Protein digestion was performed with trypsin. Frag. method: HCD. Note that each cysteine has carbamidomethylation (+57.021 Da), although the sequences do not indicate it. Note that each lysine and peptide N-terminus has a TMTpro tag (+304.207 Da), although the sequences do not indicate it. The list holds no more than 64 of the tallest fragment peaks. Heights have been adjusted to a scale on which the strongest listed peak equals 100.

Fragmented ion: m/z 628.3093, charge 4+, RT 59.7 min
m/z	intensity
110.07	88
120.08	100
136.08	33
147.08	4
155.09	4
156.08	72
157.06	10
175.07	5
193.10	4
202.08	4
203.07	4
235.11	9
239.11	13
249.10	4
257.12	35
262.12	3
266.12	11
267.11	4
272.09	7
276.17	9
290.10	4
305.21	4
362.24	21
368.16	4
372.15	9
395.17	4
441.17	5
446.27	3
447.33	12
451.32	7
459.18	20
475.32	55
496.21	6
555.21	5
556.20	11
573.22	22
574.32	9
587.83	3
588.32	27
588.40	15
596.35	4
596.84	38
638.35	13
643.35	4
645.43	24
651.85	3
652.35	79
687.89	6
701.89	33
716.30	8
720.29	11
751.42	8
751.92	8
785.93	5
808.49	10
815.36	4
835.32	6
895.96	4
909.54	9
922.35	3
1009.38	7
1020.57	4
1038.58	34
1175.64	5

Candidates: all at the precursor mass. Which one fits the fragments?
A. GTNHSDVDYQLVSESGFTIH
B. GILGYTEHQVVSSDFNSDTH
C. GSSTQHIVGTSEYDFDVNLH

Candidate B. Series b and y, matched ions: 2 for A, 22 for B and 2 for C.

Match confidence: almost certain, 99%
Peak assignments: 156.08: y1 | 257.12: y2 | 372.15: y3 | 459.18: y4 | 573.22: y5 | 720.29: y6 | 835.32: y7 | 922.35: y8 | 1009.38: y9 | 362.24: b1 | 475.32: b2 | 588.40: b3 | 645.43: b4 | 808.49: b5 | 909.54: b6 | 1038.58: b7 | 1175.64: b8 | 588.32: b8++ | 652.35: b9++ | 701.89: b10++ | 751.42: b11++ | 895.96: b14++ | 239.11: y2-H2O | 441.17: y4-H2O | 555.21: y5-H2O | 556.20: y5-NH3 | 1020.57: b7-H2O | 643.35: b9-H2O++ | 785.93: b12-H2O++ | 447.33: a2 | 147.08: SS-CO internal | 157.06: SS-H2O internal | 175.07: SS internal | 202.08: NS internal | 203.07: SD internal | 249.10: EH-H2O internal | 262.12: FN internal | 266.12: HQ internal | 267.11: EH internal | 272.09: SSD-H2O internal | 290.10: SSD internal | 368.16: TEH internal | 395.17: EHQ internal | 496.21: TEHQ internal | 110.07: imm. H | 120.08: imm. F | 136.08: imm. Y | 305.21: whole tag | 751.92: b11++ M+1